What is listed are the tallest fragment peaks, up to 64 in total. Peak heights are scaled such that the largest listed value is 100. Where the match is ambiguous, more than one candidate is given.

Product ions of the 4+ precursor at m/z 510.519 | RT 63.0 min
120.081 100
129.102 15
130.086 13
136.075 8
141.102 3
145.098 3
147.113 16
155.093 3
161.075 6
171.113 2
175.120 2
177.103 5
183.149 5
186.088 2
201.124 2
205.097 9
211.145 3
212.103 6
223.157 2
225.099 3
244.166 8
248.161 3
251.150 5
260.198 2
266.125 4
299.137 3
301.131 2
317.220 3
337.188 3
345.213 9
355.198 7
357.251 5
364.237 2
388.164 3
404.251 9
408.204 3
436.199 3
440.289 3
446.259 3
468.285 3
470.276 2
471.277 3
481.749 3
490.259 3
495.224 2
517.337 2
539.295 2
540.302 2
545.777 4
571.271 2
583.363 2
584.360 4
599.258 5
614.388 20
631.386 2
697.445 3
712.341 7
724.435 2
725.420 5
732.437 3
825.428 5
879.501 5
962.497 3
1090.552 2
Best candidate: FGMPNSHYLIHQPLSGIK, probability 90%
Formula: C94H143N25O24S | Calculated monoisotopic mass: 2038.0459 Da | Protein: ATP-dependent Clp protease proteolytic subunit 2 (clpP2, Q73JM9) | Taxon: Treponema denticola | Observed mass: 2038.047 Da
Labelled peaks:
120.081  F immonium
129.102  y1-18
130.086  y1-17
136.075  Y immonium
147.113  y1
171.113  internal GI
177.103  a2
183.149  internal PL-28
201.124  internal LS
205.097  b2
211.145  internal PL
212.103  internal PN
223.157  internal IH-28
225.099  internal SH
251.150  internal IH
260.198  y2
266.125  internal HQ
299.137  internal PNS
301.131  internal HY
317.220  y3
355.198  internal PLSG
364.237  internal LIH
388.164  internal SHY
404.251  y4
468.285  internal PLSGI
517.337  y5
599.258  internal PNSHY
614.388  y6
712.341  internal PNSHYL
724.435  y7-18
725.420  y7-17
879.501  y8

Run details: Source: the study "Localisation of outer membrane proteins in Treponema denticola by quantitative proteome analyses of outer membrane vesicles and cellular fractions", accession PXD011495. Species: Treponema denticola ATCC 35405. Experimental condition: strain: ATCC 35405. The proteins had been digested by trypsin. The instrument in this experiment was Q Exactive.